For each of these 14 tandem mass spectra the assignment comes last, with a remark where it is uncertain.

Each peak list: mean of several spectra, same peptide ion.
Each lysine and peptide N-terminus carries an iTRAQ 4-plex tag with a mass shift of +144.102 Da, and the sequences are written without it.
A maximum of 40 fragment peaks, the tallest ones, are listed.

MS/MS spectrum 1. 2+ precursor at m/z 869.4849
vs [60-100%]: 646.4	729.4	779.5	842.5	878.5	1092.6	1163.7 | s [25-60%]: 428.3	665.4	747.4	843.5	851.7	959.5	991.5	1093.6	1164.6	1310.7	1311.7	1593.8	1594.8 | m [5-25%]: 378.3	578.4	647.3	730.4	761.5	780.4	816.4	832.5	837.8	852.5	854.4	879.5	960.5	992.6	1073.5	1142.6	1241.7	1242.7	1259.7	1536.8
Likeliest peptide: GPEFATIVNSVTSK
Assignment confidence: very high, 99%
Alternative assignments: none
Elemental formula: C72[13C]6H128N18[15N]2O24
Organism: Arabidopsis thaliana
Marked peaks: y2 (378.3), y4 (578.4), y5 (665.4), y6 (779.5), y7 (878.5), y8 (991.5), y9 (1092.6), y10 (1163.7), y11 (1310.7), y13 (1536.8), b3 (428.3), b5 (646.4), b6 (747.4), b8 (959.5), b9 (1073.5), b11 (1259.7), y6-18 (761.5), b6-18 (729.4), b7-18 (842.5), b10-18 (1142.6), b11-18 (1241.7), a7 (832.5), b6-18 M+1 (730.4), y6 M+1 (780.4), b7-18 M+1 (843.5), y7 M+1 (879.5), b8 M+1 (960.5), y8 M+1 (992.6), y9 M+1 (1093.6), y10 M+1 (1164.6), y11 M+1 (1311.7)

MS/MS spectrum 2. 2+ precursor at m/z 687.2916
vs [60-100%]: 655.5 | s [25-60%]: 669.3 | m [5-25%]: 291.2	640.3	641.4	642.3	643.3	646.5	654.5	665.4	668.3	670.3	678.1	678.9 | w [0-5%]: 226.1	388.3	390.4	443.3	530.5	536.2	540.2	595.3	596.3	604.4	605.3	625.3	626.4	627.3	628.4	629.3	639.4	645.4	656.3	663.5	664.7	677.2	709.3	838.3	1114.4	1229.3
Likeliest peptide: DFEENGSM[Oxidation]ER
Assignment confidence: high, 90%
Alternative assignments: none
Elemental formula: C52[13C]3H84N15[15N]O23S
Marked peaks: y5 (595.3), y6 (709.3), y7 (838.3), y9 (1114.4), b3 (536.2), b4 (665.4), precursor-18^2 (678.1)

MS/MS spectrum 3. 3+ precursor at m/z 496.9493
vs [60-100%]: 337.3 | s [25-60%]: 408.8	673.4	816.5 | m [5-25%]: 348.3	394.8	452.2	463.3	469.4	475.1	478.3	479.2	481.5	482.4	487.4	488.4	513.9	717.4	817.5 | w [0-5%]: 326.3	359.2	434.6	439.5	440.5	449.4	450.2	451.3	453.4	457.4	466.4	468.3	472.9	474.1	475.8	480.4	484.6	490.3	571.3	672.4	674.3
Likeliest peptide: VVDAMGVPIDGK
Assignment confidence: high, 90%
Alternative assignments: none
Elemental formula: C60[13C]6H113N15[15N]2O19S
Organism: Arabidopsis thaliana
Marked peaks: y2 (348.3), y3 (463.3), y5 (673.4), y5^2 (337.3), b6 (717.4), b6^2 (359.2), b7 (816.5), b7^2 (408.8), b9^2 (513.9), b10^2 (571.3), y5 M+1 (674.3), b7 M+1 (817.5)

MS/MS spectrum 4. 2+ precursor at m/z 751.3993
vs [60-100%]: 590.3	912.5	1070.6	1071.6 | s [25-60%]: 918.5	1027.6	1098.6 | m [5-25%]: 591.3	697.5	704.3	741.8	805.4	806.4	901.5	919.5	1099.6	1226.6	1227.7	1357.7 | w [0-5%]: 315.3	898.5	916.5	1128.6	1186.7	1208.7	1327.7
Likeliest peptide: MQADNTLPLAQR
Assignment confidence: very high, 99%
Alternative assignments: none
Elemental formula: C60[13C]3H108N19[15N]O20S
Organism: Arabidopsis thaliana
Marked peaks: y6 (697.5), y8 (912.5), y9 (1027.6), y10 (1098.6), y11 (1226.6), b4 (590.3), b5 (704.3), b6 (805.4), b7 (918.5), b9 (1128.6), b11 (1327.7), y11-18 (1208.7), b7-17 (901.5), b4 M+1 (591.3), b6 M+1 (806.4), b7 M+1 (919.5), y10 M+1 (1099.6), y11 M+1 (1227.7)

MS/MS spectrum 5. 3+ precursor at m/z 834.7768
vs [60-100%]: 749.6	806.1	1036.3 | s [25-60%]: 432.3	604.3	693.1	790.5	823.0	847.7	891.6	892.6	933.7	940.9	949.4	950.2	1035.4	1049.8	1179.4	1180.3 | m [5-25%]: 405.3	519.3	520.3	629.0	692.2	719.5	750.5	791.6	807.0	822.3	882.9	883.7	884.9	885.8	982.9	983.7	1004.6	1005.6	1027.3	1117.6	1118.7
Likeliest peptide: TADGDEGGKHQLITATVN[Deamidated]GGK
Assignment confidence: low, 60%
Alternative assignments: TADGDEGGKHQ[Deamidated]LITATVNGGK [low, 40%]
Same sequence; the site is what is uncertain.
Marked peaks, assuming the first: y3 (405.3), y4 (520.3), y10 (1118.7), y15^2 (885.8), y16^2 (950.2), y18^2 (1036.3), b3 (432.3), b5 (604.3), b7 (790.5), b11^2 (693.1), b12^2 (749.6), b13^2 (806.1), b18^2 (1049.8), y18-18^2 (1027.3), b16-18^2 (933.7), b10^2 or b16^3 (629.0)

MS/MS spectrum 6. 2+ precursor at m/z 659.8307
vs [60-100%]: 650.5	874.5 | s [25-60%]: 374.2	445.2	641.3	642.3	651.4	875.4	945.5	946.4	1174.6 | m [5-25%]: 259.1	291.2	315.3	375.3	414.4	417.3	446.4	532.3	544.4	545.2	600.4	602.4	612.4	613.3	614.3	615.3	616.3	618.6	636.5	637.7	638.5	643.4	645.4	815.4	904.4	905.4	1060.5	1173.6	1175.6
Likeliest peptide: NDAPDTAIAMR
Assignment confidence: high, 90%
Alternative assignments: none
Elemental formula: C51[13C]3H91N16[15N]O19S
Organism: Arabidopsis thaliana
Marked peaks: y8 (874.5), y9 (945.5), y10 (1060.5), b1 (259.1), b2 (374.2), b3 (445.2), y5-17 (544.4), y6-17 (645.4), a3 (417.3), precursor-18^2 (650.5), b2 M+1 (375.3), b3 M+1 (446.4), y8 M+1 (875.4), y9 M+1 (946.4)

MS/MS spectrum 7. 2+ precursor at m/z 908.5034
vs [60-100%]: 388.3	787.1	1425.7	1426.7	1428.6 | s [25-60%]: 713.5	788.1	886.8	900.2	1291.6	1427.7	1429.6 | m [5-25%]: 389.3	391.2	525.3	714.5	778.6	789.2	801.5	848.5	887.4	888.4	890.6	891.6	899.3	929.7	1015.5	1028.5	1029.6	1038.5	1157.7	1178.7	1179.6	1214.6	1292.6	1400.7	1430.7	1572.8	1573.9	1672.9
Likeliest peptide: VFPNGEVQYLHPK
Assignment confidence: very high, 99%
Alternative assignments: none
Elemental formula: C80[13C]6H130N20[15N]2O21
Marked peaks: y2 (388.3), y3 (525.3), y5 (801.5), y6 (929.7), y7 (1028.5), y8 (1157.7), y9 (1214.6), y11 (1425.7), y11^2 (713.5), y12 (1572.8), y12^2 (787.1), b2 (391.2), b7 (887.4), b8 (1015.5), b9 (1178.7), b10 (1291.6), b11 (1428.6), a11 (1400.7), precursor-18^2 (899.3), y2 M+1 (389.3), b7 M+1 (888.4), y7 M+1 (1029.6), b9 M+1 (1179.6), b10 M+1 (1292.6), y11 M+1 (1426.7), b11 M+1 (1429.6), y12 M+1 (1573.9)

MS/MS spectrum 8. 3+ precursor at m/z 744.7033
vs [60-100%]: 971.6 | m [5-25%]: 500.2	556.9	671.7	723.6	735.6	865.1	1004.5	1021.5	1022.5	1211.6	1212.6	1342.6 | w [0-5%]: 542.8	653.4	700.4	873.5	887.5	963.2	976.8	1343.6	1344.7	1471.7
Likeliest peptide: LMEYGNM[Oxidation]LVMEQENVK
Assignment confidence: very low, 30%
Alternative assignments: LM[Oxidation]EYGNMLVMEQENVK [very low, 25%]
Same sequence; the site is what is uncertain.
Marked peaks, assuming the first: y7 (1021.5), b8^2 (556.9), b9 (1211.6), b10 (1342.6), b10^2 (671.7), b11 (1471.7), b13^2 (865.1), b15^2 (971.6), y6-17 (873.5), y7-17 (1004.5), a4 (653.4), b3-18 or b7^2 (500.2), y7 M+1 (1022.5), b9 M+1 (1212.6), b10 M+1 (1343.6)

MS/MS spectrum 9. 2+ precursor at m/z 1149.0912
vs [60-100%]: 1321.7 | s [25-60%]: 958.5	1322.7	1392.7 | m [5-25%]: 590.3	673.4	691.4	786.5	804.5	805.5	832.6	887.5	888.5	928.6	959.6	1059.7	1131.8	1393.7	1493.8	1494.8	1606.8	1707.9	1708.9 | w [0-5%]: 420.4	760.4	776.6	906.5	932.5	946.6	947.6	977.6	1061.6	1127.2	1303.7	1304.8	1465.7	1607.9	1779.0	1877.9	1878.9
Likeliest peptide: AATSDTLTAPYNDLEAVEK
Assignment confidence: very high, 99%
Alternative assignments: none
Elemental formula: C94[13C]6H161N23[15N]2O36
Organism: Arabidopsis thaliana
Marked peaks: y2 (420.4), y6 (832.6), y8 (1061.6), y10 (1321.7), y11 (1392.7), y12 (1493.8), y13 (1606.8), y14 (1707.9), b6 (691.4), b7 (804.5), b13 (1465.7), b16 (1779.0), b17 (1877.9), y10-18 (1303.7), y16-18^2 (946.6), b6-18 (673.4), b7-18 (786.5), b8-18 (887.5), b9-18 (958.5), a7 (776.6), b5 or y4 (590.3), b7 M+1 (805.5), b9-18 M+1 (959.6), y10 M+1 (1322.7), y11 M+1 (1393.7), y12 M+1 (1494.8), y13 M+1 (1607.9), y14 M+1 (1708.9), b17 M+1 (1878.9)

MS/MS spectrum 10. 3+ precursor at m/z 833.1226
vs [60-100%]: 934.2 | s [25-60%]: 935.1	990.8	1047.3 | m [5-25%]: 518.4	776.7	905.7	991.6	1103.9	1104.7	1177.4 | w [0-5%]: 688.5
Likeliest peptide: FILIGSGNPEEGELRPQLLDR
Assignment confidence: high, 90%
Alternative assignments: none
Elemental formula: C108[13C]3H181N30[15N]O34
Marked peaks: y13^2 (776.7), y16^2 (905.7), y17^2 (934.2), y18^2 (990.8), y19^2 (1047.3), y20^2 (1103.9), b3 (518.4), b5 (688.5)

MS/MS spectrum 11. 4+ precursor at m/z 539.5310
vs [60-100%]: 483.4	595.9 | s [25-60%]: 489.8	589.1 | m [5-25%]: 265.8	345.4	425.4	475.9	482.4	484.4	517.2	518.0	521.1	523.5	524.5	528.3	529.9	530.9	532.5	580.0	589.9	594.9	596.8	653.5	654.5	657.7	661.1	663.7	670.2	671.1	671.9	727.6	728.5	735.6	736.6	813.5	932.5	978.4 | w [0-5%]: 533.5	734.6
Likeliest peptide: NRDGVYEPDFEKLER
Assignment confidence: very high, 99%
Alternative assignments: none
Elemental formula: C89[13C]6H147N25[15N]2O30
Marked peaks: y4^2 (345.4), y6^2 (483.4), y8^2 (589.1), y10^2 (735.6), y12^2 (813.5), b3^2 (265.8), b6^2 (425.4), b7 (978.4), b7^2 (489.8), b9^2 (595.9)

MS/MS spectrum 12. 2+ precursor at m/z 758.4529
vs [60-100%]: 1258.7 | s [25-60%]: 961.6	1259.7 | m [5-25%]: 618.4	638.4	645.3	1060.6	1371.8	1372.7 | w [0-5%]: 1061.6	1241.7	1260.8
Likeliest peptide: IPTVTIEQAQK
Assignment confidence: high, 90%
Alternative assignments: none
Elemental formula: C62[13C]6H118N16[15N]2O20
Organism: Arabidopsis thaliana
Marked peaks: y4 (618.4), y7 (961.6), y8 (1060.6), y10 (1258.7), y10-17 (1241.7), b5-18 (638.4), y8 M+1 (1061.6), y10 M+1 (1259.7)

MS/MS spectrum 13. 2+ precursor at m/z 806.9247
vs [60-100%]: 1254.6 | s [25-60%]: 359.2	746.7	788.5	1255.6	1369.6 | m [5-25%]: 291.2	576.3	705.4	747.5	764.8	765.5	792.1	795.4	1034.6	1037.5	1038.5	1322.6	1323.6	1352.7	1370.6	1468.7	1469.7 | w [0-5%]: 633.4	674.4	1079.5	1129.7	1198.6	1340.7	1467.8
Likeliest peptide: VN[Deamidated]GYSEIEREK
Assignment confidence: very high, 99%
Alternative assignments: none
Elemental formula: C64[13C]6H113N17[15N]2O24
Organism: Arabidopsis thaliana
Marked peaks: y1 (291.2), y3 (576.3), y4 (705.4), y7 (1034.6), y9 (1254.6), y10 (1369.6), b2 (359.2), b6 (795.4), b8 (1037.5), b10 (1322.6), y10-17 (1352.7), b8 M+1 (1038.5), y9 M+1 (1255.6), b10 M+1 (1323.6), y10 M+1 (1370.6)

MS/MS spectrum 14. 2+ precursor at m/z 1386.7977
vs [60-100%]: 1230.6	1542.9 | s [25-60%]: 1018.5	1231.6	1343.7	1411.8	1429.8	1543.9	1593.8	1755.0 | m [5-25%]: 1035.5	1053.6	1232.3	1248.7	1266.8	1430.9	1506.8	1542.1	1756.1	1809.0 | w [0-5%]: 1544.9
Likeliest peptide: KKFETLSYLPDLSDVELAK
Assignment confidence: high, 90%
Alternative assignments: none
Elemental formula: C117[13C]12H210N26[15N]4O36
Marked peaks: y8 (1018.5), y10 (1230.6), y11 (1343.7), y12 (1506.8), y13 (1593.8), b7 (1266.8), b8 (1429.8), b9 (1542.9), b11 (1755.0), b14^2 (1035.5), b7-18 (1248.7), b8-18 (1411.8), y10 M+1 (1231.6), b8 M+1 (1430.9), b9 M+1 (1543.9), b11 M+1 (1756.1)

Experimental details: Taxonomy: Arabidopsis thaliana. MS2 fragmentation method: CID. Low-resolution MS/MS; allow 0.5 m/z on fragment masses.